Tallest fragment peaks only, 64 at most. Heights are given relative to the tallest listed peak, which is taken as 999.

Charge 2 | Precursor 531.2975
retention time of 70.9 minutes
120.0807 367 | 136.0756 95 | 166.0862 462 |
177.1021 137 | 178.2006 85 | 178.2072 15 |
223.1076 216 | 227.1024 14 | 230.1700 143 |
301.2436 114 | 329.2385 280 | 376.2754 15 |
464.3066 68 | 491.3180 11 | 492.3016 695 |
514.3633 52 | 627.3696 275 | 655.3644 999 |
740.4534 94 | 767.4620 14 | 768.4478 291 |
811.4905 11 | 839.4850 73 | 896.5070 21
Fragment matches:
166.0862	y1
223.1076	y2
329.2385	b1
492.3016	b2
655.3644	b3
768.4478	b4
839.4850	b5
896.5070	b6
301.2436	a1
464.3066	a2
627.3696	a3
740.4534	a4
811.4905	a5
120.0807	imm. F
136.0756	imm. Y
230.1700	intact tag
Top candidate: (+229.16)-VYYIAGF
Confidence: very high
Mods: a TMT 6/10/11-plex tag on the N-terminus
Calculated monoisotopic mass: 1060.5796 Da
Intensity explained: 92%
Bonds covered: 6 of 6
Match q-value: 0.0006
Specificity: one end was not made by the enzyme
Order not shown by the fragments: none

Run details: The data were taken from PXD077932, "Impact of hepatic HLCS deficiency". The sample was obtained from Mus musculus. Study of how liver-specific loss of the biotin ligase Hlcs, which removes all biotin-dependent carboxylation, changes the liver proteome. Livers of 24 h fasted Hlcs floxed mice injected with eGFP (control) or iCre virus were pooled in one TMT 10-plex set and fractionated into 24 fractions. The sample: run type: fraction series; material: liver; genotype: Hlcs floxed; time: 24 h fasted; tmt mix: eGFP-injected control and iCre-injected Hlcs liver knockout; fraction: 11. Proteins were digested with trypsin. The spectra come from Orbitrap Fusion Lumos, and fragmentation was by HCD.